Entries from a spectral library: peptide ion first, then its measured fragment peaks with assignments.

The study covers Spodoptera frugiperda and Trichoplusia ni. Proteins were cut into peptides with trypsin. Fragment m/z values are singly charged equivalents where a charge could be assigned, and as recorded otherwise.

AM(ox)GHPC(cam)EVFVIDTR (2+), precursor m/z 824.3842
110.072 / 29 <immonium H>
136.076 / 6
136.087 / 5
138.055 / 6
158.092 / 5 <y1-NH3>
164.082 / 8
166.053 / 35
167.093 / 30
175.119 / 16 <y1>
195.088 / 9
201.123 / 6
202.082 / 7
215.139 / 10
216.098 / 4
222.091 / 6
233.095 / 5
258.090 / 5 <b3-H2O>
259.140 / 4 <y2-NH3>
276.167 / 100 <y2>
285.123 / 16
296.196 / 5
297.094 / 60
297.150 / 6
303.130 / 6
311.172 / 6
315.166 / 15
321.077 / 5
321.167 / 24
329.182 / 5
349.162 / 17 <b4-CH4SO>
371.192 / 6
379.235 / 6
381.174 / 6
385.165 / 21 <a4>
387.131 / 6 <int PC(cam)E>
397.244 / 5
398.204 / 30
399.189 / 8
410.178 / 7
413.159 / 17 <b4>
416.214 / 23
446.209 / 4
466.267 / 4
483.293 / 6
484.277 / 7
486.201 / 7 <int PC(cam)EV>
493.279 / 5
494.265 / 4
501.304 / 12
511.287 / 15
529.308 / 6
633.270 / 4 <int PC(cam)EVF>
732.336 / 4 <int PC(cam)EVFV>
750.415 / 7 <y6>
849.487 / 7 <y7>
939.415 / 8
960.449 / 5
978.528 / 6 <y8>
1118.529 / 5
1138.560 / 8 <y9>
1235.609 / 98 <y10>
1308.603 / 5 <b12-CH4SO>
1487.716 / 4
1583.764 / 16
Conf.: very strong

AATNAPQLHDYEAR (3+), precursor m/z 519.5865
110.071 / 18 <immonium H>
115.087 / 51 <a2>
129.066 / 7
129.102 / 6
136.076 / 65 <immonium Y>
141.066 / 4
141.102 / 4 <int AP-CO>
143.081 / 30 <b2>
147.113 / 7
158.092 / 11 <y1-NH3>
169.097 / 4 <int AP>
173.092 / 5 <int AT>
173.128 / 4
175.119 / 15 <y1>
181.060 / 4
183.055 / 5
186.087 / 4 <int NA>
198.087 / 6 <int TN-H2O>
198.123 / 11
199.071 / 5
199.107 / 4
201.123 / 4
202.086 / 6
216.098 / 28 <int TN>
226.084 / 8
226.118 / 42 <b3-H2O>
234.144 / 6
244.129 / 5 <b3>
246.156 / 40 <y2>
252.094 / 9
265.117 / 36 <int YE-CO>
269.124 / 6 <int ATN-H2O>
287.134 / 9 <int ATN>
293.113 / 11 <int YE>
295.140 / 4
313.150 / 3
313.186 / 4
331.197 / 41
339.202 / 11 <int PQL>
340.161 / 4 <b4-H2O>
366.175 / 5 <int LHD>
375.198 / 4 <y3>
394.172 / 5
446.224 / 4
507.244 / 6 <y8-H2O^2>
538.261 / 32 <y4>
653.288 / 33 <y5>
747.386 / 24
790.346 / 73 <y6>
876.430 / 4
883.393 / 4
903.430 / 48 <y7>
1014.458 / 5
1014.466 / 17 <y8-NH3>
1019.534 / 5
1031.489 / 16 <y8>
1041.462 / 7
1093.508 / 21
1111.515 / 3 <y9-NH3>
1128.541 / 100 <y9>
1181.567 / 6 <y10-H2O>
1199.578 / 17 <y10>
1209.563 / 4
1296.593 / 6 <y11-NH3>
Conf.: very strong